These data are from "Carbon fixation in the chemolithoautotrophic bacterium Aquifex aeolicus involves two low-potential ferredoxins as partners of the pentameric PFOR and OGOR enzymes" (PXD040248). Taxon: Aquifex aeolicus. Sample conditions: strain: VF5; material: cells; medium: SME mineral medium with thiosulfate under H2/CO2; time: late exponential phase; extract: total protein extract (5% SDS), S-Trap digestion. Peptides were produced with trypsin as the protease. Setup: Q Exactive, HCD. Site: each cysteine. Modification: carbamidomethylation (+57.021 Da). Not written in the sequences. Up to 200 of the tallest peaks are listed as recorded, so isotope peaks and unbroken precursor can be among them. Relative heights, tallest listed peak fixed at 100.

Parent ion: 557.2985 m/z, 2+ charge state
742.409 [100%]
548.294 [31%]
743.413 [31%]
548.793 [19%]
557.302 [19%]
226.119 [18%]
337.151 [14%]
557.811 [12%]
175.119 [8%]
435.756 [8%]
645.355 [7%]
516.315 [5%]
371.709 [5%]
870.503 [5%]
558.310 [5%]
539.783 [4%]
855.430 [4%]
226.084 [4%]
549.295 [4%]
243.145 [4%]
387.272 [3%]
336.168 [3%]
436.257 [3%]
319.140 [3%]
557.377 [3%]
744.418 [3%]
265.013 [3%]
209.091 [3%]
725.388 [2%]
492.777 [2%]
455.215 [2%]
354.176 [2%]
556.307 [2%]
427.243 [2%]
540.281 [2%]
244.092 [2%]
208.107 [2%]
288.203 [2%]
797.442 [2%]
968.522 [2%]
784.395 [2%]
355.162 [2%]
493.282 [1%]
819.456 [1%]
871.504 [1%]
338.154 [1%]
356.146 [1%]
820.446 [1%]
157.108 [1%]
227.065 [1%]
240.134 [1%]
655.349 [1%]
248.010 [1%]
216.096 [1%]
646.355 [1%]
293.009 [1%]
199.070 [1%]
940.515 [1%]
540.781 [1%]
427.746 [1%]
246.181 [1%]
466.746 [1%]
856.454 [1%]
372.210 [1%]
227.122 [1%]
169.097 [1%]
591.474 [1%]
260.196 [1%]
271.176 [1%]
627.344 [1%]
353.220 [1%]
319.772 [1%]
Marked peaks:
m/z 175.12: y1
m/z 288.20: y2
m/z 387.27: y3
m/z 516.32: y4
m/z 645.36: y5
m/z 742.41: y6
m/z 371.71: y6^2+
m/z 870.50: y7
m/z 435.76: y7^2+
m/z 492.78: y8^2+
m/z 244.09: b2
m/z 157.11: y1-H2O
m/z 271.18: y2-NH3
m/z 627.34: y5-H2O
m/z 725.39: y6-NH3
m/z 427.24: y7-NH3^2+
m/z 226.08: b2-H2O
m/z 227.07: b2-NH3
m/z 354.18: b3-H2O
m/z 355.16: b3-NH3
m/z 226.12: b4-H2O^2+
m/z 216.10: a2
m/z 548.29: p-H2O^2+
m/z 557.30: p^2+
m/z 243.15: int. NK
m/z 356.15: int. PEE
m/z 455.22: int. PEEV
m/z 372.21: y6^2+ iso1
m/z 427.75: y7-NH3^2+ iso1
m/z 436.26: y7^2+ iso1
m/z 493.28: y8^2+ iso1
m/z 548.79: p-H2O^2+ iso1
m/z 549.30: p-H2O^2+ iso2
m/z 646.36: y5 iso1
m/z 743.41: y6 iso1
m/z 744.42: y6 iso2
m/z 871.50: y7 iso1
Best hit: ENKPEEVIR [confident]
Modifications: none | Molecular formula: C47H80N14O17 | Mass error: -0.1 ppm | Share of listed intensity explained: 79% | Bonds covered: 8 of 8 | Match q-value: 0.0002 | Protein match: Large ribosomal subunit protein uL13 (rplM, O67722) | Residues: 94-102 | Protein's organism: Aquifex aeolicus | Precursor neutral mass: 1112.582 Da | Peptide ends: one end was not made by the enzyme